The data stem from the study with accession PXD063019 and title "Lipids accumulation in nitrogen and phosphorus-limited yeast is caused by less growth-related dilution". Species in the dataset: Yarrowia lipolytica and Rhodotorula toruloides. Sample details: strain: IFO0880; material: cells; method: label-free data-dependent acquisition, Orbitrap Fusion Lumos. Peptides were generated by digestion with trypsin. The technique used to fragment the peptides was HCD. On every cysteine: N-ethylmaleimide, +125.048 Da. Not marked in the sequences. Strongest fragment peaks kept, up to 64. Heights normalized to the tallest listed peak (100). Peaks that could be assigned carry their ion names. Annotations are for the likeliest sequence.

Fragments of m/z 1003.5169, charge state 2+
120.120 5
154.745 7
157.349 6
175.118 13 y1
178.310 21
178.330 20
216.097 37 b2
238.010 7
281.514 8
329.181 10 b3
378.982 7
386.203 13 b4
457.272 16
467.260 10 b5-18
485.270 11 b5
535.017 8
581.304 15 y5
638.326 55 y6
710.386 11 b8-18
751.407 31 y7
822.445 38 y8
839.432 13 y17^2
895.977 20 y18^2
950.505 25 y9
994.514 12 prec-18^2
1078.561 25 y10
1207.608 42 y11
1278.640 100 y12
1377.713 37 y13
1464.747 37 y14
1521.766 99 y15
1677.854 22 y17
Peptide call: SQLGVGSVAEQQALGSTAFR
Reliability: 0.99
Molecular formula: C85H140N26O30
Calculated mass: 2005.0229 Da
Error: -1.8 ppm
Share of listed intensity explained: 87%
Observed mass: 2005.019 Da
Order not fixed by the main ion series: S1-Q2, S16-F19